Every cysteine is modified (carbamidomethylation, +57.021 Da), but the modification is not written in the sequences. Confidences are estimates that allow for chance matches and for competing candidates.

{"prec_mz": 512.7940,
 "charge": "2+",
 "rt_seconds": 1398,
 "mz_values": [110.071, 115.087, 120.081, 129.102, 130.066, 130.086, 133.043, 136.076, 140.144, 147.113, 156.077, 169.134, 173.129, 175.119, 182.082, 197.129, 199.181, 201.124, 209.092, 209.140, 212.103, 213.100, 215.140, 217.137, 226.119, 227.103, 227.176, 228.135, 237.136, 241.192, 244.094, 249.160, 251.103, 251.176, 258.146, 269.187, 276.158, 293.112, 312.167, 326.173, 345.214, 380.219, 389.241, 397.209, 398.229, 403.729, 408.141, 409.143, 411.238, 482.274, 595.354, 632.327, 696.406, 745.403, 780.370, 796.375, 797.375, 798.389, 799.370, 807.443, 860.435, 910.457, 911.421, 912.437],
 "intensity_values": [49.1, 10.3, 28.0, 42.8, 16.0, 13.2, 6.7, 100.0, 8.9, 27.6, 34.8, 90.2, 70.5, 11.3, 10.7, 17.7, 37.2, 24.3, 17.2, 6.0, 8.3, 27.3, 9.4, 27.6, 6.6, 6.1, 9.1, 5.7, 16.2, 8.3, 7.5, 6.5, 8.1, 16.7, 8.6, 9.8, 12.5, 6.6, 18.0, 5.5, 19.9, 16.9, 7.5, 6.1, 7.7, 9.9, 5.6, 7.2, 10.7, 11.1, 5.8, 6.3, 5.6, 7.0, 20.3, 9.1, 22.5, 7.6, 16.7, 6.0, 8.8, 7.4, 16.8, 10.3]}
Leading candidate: TVQTIAVVGH
Certainty: confident, 99%
Could also be: none close
Modified residues: none
Share of listed intensity explained: 25%
Bonds covered: 8 of 9
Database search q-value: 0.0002
Measured neutral mass: 1023.573 Da
Residues whose order the peaks leave open: T1-V2
Annotation: y1 (156.077), y2 (213.100), y3 (312.167), y4 (411.238), y5 (482.274), y6 (595.354), y7 (696.406), b2 (201.124), y8-NH3 (807.443), y8-H2O++ (403.729), a2 (173.129), imm H (110.071)

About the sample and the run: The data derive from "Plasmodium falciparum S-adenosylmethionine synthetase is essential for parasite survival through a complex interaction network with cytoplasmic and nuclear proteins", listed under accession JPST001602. Recorded for this sample: organism: Plasmodium falciparum; strain: NF54; extract: streptavidin pull-down of biotinylated proteins; method: nanoLC-MS/MS Orbitrap Exploris 480 DDA positive mode. The peptides result from digestion with trypsin. Note that fragmentation was by HCD.